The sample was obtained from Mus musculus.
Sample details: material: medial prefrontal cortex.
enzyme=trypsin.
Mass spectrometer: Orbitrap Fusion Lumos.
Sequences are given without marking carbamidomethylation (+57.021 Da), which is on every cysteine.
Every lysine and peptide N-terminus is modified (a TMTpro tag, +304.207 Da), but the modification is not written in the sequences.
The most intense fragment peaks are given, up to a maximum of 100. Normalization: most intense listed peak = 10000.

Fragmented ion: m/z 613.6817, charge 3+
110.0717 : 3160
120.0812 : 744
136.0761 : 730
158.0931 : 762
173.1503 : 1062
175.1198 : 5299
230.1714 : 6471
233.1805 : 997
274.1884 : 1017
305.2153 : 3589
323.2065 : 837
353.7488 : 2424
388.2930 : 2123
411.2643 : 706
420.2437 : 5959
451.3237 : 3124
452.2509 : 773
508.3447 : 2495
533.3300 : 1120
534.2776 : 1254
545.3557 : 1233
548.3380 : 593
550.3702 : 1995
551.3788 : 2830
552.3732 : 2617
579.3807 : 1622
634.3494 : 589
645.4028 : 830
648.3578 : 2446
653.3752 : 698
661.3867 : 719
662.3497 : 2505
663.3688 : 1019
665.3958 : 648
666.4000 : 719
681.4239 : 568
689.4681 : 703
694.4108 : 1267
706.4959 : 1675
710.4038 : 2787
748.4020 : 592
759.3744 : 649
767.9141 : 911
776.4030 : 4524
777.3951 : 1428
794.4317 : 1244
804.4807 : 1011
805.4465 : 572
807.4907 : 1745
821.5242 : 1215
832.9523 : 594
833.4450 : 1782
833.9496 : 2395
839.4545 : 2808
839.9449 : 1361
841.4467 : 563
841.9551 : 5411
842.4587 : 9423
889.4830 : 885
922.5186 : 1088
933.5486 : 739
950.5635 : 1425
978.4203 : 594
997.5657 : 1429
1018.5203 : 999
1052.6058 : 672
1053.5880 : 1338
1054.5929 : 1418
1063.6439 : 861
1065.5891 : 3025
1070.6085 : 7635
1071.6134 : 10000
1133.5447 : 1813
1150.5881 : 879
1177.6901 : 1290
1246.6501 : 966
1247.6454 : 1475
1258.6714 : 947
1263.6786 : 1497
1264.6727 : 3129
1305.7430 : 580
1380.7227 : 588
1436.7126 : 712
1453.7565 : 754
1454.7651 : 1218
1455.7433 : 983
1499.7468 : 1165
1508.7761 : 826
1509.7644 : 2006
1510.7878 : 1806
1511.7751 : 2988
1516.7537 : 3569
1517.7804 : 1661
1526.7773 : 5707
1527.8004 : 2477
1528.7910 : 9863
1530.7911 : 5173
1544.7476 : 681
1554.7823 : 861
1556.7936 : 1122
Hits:
- DNQNLEDKVR (very strong, 99%)
Chemical formula: C65[13C]14H133N19[15N]4O26
Calculated monoisotopic mass: 1838.0143 Da
Bonds covered: 9 of 9
Organism: Mus musculus
Measured neutral mass: 1838.023 Da
Assigned peaks:
175.12 → y(1)+
274.19 → y(2)+
706.50 → y(3)+
353.75 → y(3)++
821.52 → y(4)+
411.26 → y(4)++
950.56 → y(5)+
1063.64 → y(6)+
1177.69 → y(7)+
1305.74 → y(8)+
653.38 → y(8)++
710.40 → y(9)++
420.24 → b(1)+
534.28 → b(2)+
662.35 → b(3)+
889.48 → b(5)+
1018.52 → b(6)+
1133.54 → b(7)+
832.95 → b(9)++
158.09 → y(1)-NH3+
689.47 → y(3)-NH3+
804.48 → y(4)-NH3+
933.55 → y(5)-NH3+
759.37 → b(4)-NH3+
634.35 → a(3)+
305.22 → tag ion